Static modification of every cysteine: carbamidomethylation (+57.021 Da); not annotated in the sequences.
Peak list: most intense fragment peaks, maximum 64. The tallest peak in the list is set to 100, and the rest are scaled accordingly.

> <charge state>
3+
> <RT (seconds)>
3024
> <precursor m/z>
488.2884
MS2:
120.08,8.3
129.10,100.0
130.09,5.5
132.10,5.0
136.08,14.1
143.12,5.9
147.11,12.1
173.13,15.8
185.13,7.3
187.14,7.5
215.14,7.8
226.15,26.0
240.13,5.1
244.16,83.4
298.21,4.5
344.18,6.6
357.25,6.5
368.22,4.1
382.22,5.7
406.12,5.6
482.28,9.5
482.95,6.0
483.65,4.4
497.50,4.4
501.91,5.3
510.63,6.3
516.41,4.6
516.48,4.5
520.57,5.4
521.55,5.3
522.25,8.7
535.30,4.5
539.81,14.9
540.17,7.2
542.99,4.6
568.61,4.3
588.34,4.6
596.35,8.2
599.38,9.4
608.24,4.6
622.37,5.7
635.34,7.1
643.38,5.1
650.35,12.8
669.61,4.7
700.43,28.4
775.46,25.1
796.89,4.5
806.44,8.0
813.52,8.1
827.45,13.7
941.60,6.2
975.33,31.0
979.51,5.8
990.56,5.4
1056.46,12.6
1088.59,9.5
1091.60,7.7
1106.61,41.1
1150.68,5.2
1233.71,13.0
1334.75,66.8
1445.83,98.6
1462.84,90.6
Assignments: y1 = 147.11; y2 = 244.16; y3 = 357.25; y5 = 599.38; y6 = 700.43; y7 = 813.52; y8 = 941.60; y10 = 1233.71; y11 = 1334.75; b4 = 522.25; b5 = 650.35; b6^2 = 382.22; b9 = 1106.61; y1-H2O = 129.10; y1-NH3 = 130.09; y2-H2O = 226.15; b9-H2O = 1088.59; precursor-H2O^3 = 482.28; precursor = 1462.84; internal-LTE = 344.18; imm(Y) = 136.08
First choice: KTYEKLTEIIPK
Est. probability: 99%
Mods: none | Theoretical neutral mass: 1461.8443 Da | Share of listed intensity explained: 58% | Bonds covered: 9 of 11 | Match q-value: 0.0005 | Protein's organism: Homo sapiens | Stretches of unproven order: Y3-E4, E8-I9

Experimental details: The sample was obtained from Homo sapiens. Protease treatment was omitted before the peptides were measured. MS/MS acquired on Orbitrap Fusion Lumos.